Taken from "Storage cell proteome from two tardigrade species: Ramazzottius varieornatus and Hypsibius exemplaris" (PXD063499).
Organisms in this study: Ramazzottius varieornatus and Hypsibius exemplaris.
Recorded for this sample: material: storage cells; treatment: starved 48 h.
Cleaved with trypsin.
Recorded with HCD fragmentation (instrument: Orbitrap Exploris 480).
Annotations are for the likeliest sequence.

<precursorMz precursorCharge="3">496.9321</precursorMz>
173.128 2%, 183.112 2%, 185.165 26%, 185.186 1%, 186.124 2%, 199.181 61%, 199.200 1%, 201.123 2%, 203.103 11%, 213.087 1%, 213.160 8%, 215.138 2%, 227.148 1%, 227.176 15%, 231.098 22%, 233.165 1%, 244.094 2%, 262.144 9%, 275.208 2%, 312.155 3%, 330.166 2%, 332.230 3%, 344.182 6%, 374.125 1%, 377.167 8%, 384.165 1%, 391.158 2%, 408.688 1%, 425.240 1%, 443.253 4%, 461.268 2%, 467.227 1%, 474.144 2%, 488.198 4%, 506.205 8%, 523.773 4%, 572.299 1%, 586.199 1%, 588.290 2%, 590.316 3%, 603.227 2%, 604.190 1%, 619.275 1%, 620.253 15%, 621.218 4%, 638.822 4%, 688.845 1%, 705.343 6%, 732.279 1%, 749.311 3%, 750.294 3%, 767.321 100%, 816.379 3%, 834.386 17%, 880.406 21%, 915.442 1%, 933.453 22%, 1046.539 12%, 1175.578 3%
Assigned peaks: y(2) 275.208 | y(3) 332.230 | y(4) 461.268 | y(5) 590.316 | y(6) 705.343 | y(7) 834.386 | y(8) 933.453 | y(8)^2+ 467.227 | y(9) 1046.539 | y(9)^2+ 523.773 | y(10) 1175.578 | y(10)^2+ 588.290 | y(11)^2+ 638.822 | b(2) 213.160 | b(4) 443.253 | y(7)-18 816.379 | y(7)-18^2+ 408.688 | y(8)-18 915.442 | b(4)-18 425.240 | a(2) 185.165 | int VTE-18 312.155 | int VTE 330.166 | int TEI 344.182
Likeliest peptide: IVTEIVEDEEGKK (prob. 0.99)
Modified residues: none; Precursor mass error: +1.7 ppm; Matched intensity: 30%; Source protein: Eukaryotic translation initiation factor 3 subunit G (RvY_15000-1, A0A1D1W0E6); Location: 33-45; Observed mass: 1487.774 Da; Residues whose order the peaks leave open: I1-V2